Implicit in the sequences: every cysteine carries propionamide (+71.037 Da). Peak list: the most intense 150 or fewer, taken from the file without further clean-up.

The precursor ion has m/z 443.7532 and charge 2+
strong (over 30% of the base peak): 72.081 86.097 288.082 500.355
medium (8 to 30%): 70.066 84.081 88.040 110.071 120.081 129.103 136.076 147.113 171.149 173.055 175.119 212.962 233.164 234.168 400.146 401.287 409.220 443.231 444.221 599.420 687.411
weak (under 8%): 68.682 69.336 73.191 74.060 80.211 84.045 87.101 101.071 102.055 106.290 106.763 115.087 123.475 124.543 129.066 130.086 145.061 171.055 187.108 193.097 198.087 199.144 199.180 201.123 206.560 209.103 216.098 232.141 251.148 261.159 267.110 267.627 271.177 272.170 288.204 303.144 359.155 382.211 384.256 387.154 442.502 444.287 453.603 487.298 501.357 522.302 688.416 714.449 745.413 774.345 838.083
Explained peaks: 72.08 [V immonium] | 86.10 [L/I immonium] | 87.10 [L/I immonium 13C] | 88.04 [a1] | 145.06 [a2] | 171.15 [internal VV-CO] | 173.06 [b2] | 175.12 [y1] | 199.14 [internal VV] | 271.18 [y2-NH3] | 288.08 [b3] | 288.20 [y2] | 359.16 [a4] | 384.26 [y3-NH3] | 387.15 [b4] | 401.29 [y3] | 500.36 [y4] | 501.36 [y4 13C] | 599.42 [y5] | 714.45 [y6]
Candidates, best first:
  DGDVVILR 0.99
PTMs: none
Protein match: DNA damage inducible 1 homolog 2 (DDI2, G3MYQ6)
Taxon: Bos taurus
Measured neutral mass: 885.492 Da
Residues whose order the peaks leave open: D1-G2

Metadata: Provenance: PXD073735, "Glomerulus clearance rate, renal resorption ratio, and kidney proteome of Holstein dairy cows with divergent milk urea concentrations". The sample was sourced from Bos taurus. Sample conditions: strain: German Holstein; material: kidney cortex and medulla; medium: total mixed ration, 15% crude protein. Digestion: trypsin. Tandem mass spectra were obtained on Q Exactive HF.